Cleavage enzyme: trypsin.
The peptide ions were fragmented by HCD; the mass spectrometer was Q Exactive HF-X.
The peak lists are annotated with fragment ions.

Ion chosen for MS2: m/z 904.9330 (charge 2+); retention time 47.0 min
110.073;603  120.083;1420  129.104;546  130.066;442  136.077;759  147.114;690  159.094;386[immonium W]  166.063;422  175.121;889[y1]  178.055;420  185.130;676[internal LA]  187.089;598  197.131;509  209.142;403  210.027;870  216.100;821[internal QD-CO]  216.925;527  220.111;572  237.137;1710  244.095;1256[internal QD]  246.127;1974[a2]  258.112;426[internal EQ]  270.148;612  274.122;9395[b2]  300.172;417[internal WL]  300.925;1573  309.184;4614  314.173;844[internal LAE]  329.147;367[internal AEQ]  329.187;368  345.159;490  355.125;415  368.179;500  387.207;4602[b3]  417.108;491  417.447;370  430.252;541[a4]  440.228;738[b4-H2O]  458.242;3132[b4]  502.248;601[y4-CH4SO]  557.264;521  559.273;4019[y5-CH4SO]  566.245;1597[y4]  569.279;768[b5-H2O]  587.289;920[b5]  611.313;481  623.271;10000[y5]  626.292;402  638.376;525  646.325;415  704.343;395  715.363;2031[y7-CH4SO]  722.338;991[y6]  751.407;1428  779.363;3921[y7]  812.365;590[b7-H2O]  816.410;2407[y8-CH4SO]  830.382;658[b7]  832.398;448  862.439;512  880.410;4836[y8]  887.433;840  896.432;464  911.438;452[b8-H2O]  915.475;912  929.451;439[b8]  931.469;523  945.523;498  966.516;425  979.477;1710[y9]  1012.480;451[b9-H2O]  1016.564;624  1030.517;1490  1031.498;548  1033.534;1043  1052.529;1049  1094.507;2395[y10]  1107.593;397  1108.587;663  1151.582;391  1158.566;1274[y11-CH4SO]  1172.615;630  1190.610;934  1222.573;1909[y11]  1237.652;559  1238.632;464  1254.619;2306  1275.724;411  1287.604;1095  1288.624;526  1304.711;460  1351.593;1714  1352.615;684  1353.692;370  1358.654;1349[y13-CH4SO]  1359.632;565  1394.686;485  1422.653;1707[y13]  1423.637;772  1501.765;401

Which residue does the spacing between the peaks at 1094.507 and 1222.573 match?
Peak-to-peak difference 128.066; matches glutamine (Q), residue mass 128.059.

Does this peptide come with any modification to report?
Yes, it bears oxidation on M14 and oxidation on M15.

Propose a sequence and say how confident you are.
SWLAEQDVTGVGPM(+15.99)M(+15.99)R
Assignment confidence: 0.99

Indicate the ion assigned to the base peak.
That peak, m/z 623.271, is y5: the last 5 residues (GPMMR), charge 1+.